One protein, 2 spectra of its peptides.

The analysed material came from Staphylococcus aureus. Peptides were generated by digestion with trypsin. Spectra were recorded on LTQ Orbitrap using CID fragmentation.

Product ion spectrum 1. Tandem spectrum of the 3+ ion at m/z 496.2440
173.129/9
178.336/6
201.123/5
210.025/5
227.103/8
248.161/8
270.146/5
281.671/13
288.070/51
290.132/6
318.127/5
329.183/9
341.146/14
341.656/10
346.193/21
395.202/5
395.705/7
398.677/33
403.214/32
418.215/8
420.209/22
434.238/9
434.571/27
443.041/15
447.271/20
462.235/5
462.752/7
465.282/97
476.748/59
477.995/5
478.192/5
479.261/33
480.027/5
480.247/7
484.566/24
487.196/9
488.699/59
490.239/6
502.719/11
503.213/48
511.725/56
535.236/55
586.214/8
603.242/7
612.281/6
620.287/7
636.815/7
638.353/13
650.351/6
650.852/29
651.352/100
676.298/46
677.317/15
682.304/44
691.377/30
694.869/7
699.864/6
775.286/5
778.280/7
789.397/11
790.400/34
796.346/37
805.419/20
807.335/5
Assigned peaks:
mz,ion
248.161,y2+
420.209,y4+
535.236,y5+
682.304,y6+
341.656,y6++
796.346,y7+
398.677,y7++
511.725,y9++
465.282,b4+
281.671,b5++
691.377,b6+
346.193,b6++
805.419,b7+
403.214,b7++
476.748,b8++
620.287,b11++
502.719,y9-H2O++
503.213,y9-NH3++
447.271,b4-H2O+
490.239,precursor-H2O+++
227.103,int(PE)
341.146,int(PEN)
603.242,int(PENFD)
Ranked matches:
1) HLTIPENFDGDTK | 99%

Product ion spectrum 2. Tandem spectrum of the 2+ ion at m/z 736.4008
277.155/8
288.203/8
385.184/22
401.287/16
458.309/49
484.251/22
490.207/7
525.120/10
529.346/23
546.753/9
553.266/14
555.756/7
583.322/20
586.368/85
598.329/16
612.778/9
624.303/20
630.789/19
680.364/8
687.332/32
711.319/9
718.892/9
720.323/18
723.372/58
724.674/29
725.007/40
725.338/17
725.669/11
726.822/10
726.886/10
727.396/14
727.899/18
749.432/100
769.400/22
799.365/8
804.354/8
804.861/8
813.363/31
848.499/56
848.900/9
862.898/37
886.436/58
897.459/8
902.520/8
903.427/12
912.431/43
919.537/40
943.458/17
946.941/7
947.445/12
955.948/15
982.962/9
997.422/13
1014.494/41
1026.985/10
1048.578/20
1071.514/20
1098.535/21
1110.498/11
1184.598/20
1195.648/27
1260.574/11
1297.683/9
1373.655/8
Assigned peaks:
mz,ion
288.203,y2+
401.287,y3+
458.309,y4+
529.346,y5+
586.368,y6+
749.432,y7+
848.499,y8+
919.537,y9+
1048.578,y10+
1195.648,y11+
598.329,y11++
277.155,b2+
553.266,b4+
624.303,b5+
723.372,b6+
886.436,b7+
943.458,b8+
1014.494,b9+
1071.514,b10+
1184.598,b11+
1297.683,b12+
727.396,precursor-H2O++
727.899,precursor-H2O++ isotope
Ranked matches:
1) YLFEAVYGAGIIR | 99%

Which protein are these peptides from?
Uncharacterized protein SAV1921 (SAV1921, Q99SW6).

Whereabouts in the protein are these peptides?
YLFEAVYGAGIIR (99-111), HLTIPENFDGDTK (230-242).

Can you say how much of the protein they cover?
Out of 342 residues, 26; that is 8%.